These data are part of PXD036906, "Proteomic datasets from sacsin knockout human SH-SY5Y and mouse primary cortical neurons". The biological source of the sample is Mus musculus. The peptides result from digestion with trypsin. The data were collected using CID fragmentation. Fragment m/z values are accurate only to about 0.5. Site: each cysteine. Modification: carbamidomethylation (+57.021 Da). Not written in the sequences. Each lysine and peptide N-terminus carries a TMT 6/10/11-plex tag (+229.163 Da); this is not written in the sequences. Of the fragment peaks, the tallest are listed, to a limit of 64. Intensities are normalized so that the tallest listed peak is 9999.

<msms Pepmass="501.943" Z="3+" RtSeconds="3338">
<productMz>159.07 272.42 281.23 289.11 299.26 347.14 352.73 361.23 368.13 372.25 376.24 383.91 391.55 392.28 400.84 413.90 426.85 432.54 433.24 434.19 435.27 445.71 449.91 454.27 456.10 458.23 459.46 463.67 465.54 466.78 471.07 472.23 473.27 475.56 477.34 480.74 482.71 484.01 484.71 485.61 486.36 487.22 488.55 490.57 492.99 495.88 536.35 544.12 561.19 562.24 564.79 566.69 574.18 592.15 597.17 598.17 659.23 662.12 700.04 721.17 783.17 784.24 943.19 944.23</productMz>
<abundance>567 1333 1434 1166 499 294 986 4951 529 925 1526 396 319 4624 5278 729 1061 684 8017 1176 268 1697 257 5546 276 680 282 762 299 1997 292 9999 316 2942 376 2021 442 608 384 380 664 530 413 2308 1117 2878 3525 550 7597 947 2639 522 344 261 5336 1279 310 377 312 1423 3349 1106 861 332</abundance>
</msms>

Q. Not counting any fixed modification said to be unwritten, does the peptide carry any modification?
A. No.

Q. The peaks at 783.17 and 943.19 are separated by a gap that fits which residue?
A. The distance between the peaks is 160.02, which fits the residue mass of cysteine (C) with carbamidomethylation, 160.03.

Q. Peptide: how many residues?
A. Length: 9 residues.

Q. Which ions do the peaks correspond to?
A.
376.24: y1 +K
433.24: y2 +G
561.19: y3 +Q
281.23: y3++
721.17: y4 +C
361.23: y4++
454.27: y5++ +W
566.69: y7++ +PQ
372.25: b2 +AA
597.17: b4 +PQ
299.26: b4++
783.17: b5 +W
392.28: b5++
943.19: b6 +C
472.23: b6++
536.35: b7++ +Q
564.79: b8++ +G
495.88: precursor-H2O+++
159.07: immonium W
434.19: y2 isotope
562.24: y3 isotope
598.17: b4 isotope
784.24: b5 isotope
944.23: b6 isotope

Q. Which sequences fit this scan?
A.
1. AAPQWCQGK (99%)

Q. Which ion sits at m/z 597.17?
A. At m/z 597.17: b4, corresponding to the first 4 residues (AAPQ), charge 1+.

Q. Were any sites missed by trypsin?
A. It has none.

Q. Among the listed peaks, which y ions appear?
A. y1, y2, y3, y4, y5 and y7.